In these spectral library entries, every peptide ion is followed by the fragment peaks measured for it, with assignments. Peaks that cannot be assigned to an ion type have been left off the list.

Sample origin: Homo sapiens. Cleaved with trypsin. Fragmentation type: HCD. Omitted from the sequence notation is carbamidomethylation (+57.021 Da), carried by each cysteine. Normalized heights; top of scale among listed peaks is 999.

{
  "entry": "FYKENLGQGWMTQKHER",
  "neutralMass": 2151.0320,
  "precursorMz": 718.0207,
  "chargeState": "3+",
  "peak_list": [[101.071,178,"Imm-Q"],[110.072,262,"Imm-H"],[120.082,999,"Imm-F"],[136.076,949,"Imm-Y"],[159.092,507,"Imm-W"],[175.120,653,"y1"],[283.145,799,"a2"],[292.165,153,"internal YK"],[304.162,354,"y2"],[311.137,85,"b2"],[441.224,538,"y3"],[568.276,195,"b4"],[569.319,389,"y4"],[642.300,171,"y10-NH3^2"],[679.322,452,"y11^2"],[682.320,83,"b5"],[697.374,269,"y5"],[712.348,150,"parent-NH3^3"],[735.863,182,"y12^2"],[792.894,283,"y13^2"],[793.391,356,"y13^2 13C"],[798.424,718,"y6"],[848.397,90,"y14-H2O^2"],[848.895,230,"y14-NH3^2"],[857.408,417,"y14^2"],[912.939,189,"y15-NH3^2"],[921.461,462,"y15^2"],[921.960,606,"y15^2 13C"],[929.464,636,"y7"],[1172.575,350,"y9"]]
}
Certainty: 99%

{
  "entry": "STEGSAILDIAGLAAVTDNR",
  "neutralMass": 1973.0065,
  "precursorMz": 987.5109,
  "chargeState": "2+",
  "peak_list": [[175.120,316,"y1"],[201.124,154,"internal VT"],[256.166,195,"internal LAA"],[289.163,547,"y2"],[505.238,382,"y4"],[515.210,348,"b6-H2O"],[533.221,247,"b6"],[604.308,209,"y5"],[628.294,275,"b7-H2O"],[646.306,179,"b7"],[675.344,404,"y6"],[746.381,455,"y7"],[859.465,124,"y8"],[874.419,182,"b9"],[916.487,954,"y9"],[1100.608,425,"y11"],[1215.638,745,"y12"],[1328.721,999,"y13"],[1441.807,372,"y14"]]
}
Certainty: 99%

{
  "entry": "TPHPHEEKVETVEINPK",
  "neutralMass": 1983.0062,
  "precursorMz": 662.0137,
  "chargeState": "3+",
  "peak_list": [[110.072,45,"Imm-H"],[129.102,27,"y1-H2O"],[199.107,22,"b2"],[235.120,99,"internal PH"],[244.167,58,"y2"],[336.167,70,"b3"],[358.210,20,"y3"],[471.295,22,"y4"],[478.735,38,"b8^2"],[528.271,42,"b9^2"],[550.292,57,"y14^3"],[592.791,47,"b10^2"],[595.978,999,"y15^3"],[600.336,46,"y5"],[628.331,26,"y16^3"],[628.668,33,"y16^3 13C"],[643.351,36,"y11^2"],[656.008,116,"parent-H2O^3"],[656.342,156,"parent-NH3^3"],[692.855,11,"b12^2"],[757.372,11,"b13^2"],[776.409,104,"y13^2"],[800.454,88,"y7"],[824.934,173,"y14^2"],[870.937,21,"b15^2"],[884.956,11,"y15-NH3^2"],[893.457,48,"y15^2"],[929.497,100,"y8"],[1028.566,29,"y9"]]
}
Certainty: 99%

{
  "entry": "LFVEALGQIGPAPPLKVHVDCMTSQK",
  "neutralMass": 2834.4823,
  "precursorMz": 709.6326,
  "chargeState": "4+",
  "peak_list": [[101.072,110,"Imm-Q"],[110.072,75,"Imm-H"],[120.082,672,"Imm-F"],[129.103,257,"y1-H2O"],[141.103,95,"internal PA-CO"],[147.113,109,"y1"],[155.082,173,"internal GP"],[169.098,90,"internal PA"],[185.129,99,"internal AL"],[186.088,181,"internal GQ"],[201.124,106,"internal VE-CO"],[229.119,173,"internal VE"],[233.166,642,"a2"],[261.161,421,"b2"],[299.172,142,"internal LGQ"],[300.155,162,"internal VEA"],[362.205,79,"y3"],[436.294,116,"internal PPLK"],[547.283,176,"y14^3"],[547.618,229,"y14^3 13C"],[560.313,96,"b5"],[754.318,117,"y6"],[771.895,148,"y13^2"],[820.421,802,"y14^2"],[820.923,999,"y14^2 13C"],[858.475,103,"b8"],[869.344,100,"y7"],[904.467,227,"y16^2"],[932.977,464,"y17^2"],[989.520,113,"y18^2"],[1082.059,75,"y20^2"],[1082.553,125,"y20^2 13C"],[1105.480,144,"y9"],[1204.539,92,"y10"]]
}
Certainty: 99%